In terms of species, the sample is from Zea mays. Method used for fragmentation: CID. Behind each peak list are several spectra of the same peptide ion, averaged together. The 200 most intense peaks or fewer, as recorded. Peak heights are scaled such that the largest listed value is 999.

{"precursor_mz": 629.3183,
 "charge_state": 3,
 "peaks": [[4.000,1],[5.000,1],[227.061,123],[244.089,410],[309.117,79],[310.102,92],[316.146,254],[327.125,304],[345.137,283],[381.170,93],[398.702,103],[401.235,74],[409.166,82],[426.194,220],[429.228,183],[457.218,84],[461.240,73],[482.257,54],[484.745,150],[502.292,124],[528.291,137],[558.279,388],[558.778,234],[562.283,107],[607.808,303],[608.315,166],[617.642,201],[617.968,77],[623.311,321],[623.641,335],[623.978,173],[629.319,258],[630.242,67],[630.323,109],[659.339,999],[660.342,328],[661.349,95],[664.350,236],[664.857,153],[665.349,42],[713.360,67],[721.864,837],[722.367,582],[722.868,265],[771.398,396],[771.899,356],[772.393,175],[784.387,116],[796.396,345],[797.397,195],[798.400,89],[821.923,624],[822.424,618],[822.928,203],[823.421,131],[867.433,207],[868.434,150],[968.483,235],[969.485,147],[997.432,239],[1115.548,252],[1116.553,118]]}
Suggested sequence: N[+0.9840]QTVDLVFTAHPTQSAR (likely, 80%); NQ[+0.9840]TVDLVFTAHPTQSAR (long shot, 20%)
Too few site-determining ions to place the modification firmly.
Species: Zea mays
Identified fragments, assuming the first:
b2-NH3: 227.061
b2: 244.089
TVD internal: 316.146
b3-H2O: 327.125
b3: 345.137
y7++: 398.702
b4-H2O: 426.194
TVDL internal: 429.228
FTAH internal: 457.218
y4: 461.240
y9++: 484.745
y10++: 558.279
y10++ M+1: 558.778
y5: 562.283
y11++: 607.808
y11++ M+1: 608.315
p-H2O+++: 623.311
p-H2O+++ M+1: 623.641
p-H2O+++ M+2: 623.978
p+++: 629.319
y6: 659.339
y6 M+1: 660.342
y6 M+2: 661.349
y12++: 664.350
y12++ M+1: 664.857
y12++ M+2: 665.349
b13++: 713.360
y13++: 721.864
y13++ M+1: 722.367
y13++ M+2: 722.868
y7: 796.396
y7 M+1: 797.397
y7 M+2: 798.400
y15++: 821.923
y15++ M+1: 822.424
y15++ M+2: 822.928
y15++ M+3: 823.421
y8: 867.433
y8 M+1: 868.434
y9: 968.483
y9 M+1: 969.485
y10: 1115.548
y10 M+1: 1116.553